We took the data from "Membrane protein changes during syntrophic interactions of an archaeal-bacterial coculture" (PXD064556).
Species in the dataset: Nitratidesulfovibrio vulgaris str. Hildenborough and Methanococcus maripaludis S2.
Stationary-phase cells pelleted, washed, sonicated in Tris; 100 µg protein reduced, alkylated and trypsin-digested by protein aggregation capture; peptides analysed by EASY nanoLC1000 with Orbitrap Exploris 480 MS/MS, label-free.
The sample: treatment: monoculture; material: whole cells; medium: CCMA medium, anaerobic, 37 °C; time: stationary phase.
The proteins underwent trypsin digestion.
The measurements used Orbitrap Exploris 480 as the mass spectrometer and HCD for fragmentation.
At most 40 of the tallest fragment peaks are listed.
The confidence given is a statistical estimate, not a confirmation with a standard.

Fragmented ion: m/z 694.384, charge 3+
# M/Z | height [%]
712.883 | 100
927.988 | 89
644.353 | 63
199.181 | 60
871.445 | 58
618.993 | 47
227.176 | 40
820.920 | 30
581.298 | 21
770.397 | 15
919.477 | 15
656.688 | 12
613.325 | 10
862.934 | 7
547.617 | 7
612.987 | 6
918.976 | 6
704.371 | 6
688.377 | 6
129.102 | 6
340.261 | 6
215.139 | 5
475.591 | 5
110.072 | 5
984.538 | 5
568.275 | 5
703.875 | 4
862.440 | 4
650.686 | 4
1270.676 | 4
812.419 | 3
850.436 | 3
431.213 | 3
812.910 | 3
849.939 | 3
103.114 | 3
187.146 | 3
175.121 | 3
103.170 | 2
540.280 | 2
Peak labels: [(110.072, "imm. H"), (175.121, "y1"), (187.146, "int. LT-CO"), (199.181, "a2"), (215.139, "int. LT"), (227.176, "b2"), (340.261, "b3"), (431.213, "int. LTTD"), (581.298, "y15^3"), (618.993, "y16^3"), (644.353, "y11^2"), (656.688, "y17^3"), (688.377, "p-H2O^3"), (704.371, "y12-NH3^2"), (712.883, "y12^2"), (770.397, "y13^2"), (820.920, "y14^2"), (862.440, "y15-H2O^2"), (862.934, "y15-NH3^2"), (871.445, "y15^2"), (918.976, "y16-H2O^2"), (919.477, "y16-NH3^2"), (927.988, "y16^2"), (984.538, "y17^2"), (1270.676, "y11-NH3")]
Top hit: LILTTDHPNAGPFIRYPR (90%)
Theoretical neutral mass: 2080.1218 Da; Matched intensity: 90%; Bonds covered: 8 of 17; Source protein: Tungsten containing formylmethanofuran dehydrogenase, subunit A (fwdA, Q6LXU8); Position in protein: 379-396; Species: Methanococcus maripaludis; Measured neutral mass: 2080.130 Da; Residues whose order the peaks leave open: P8-P17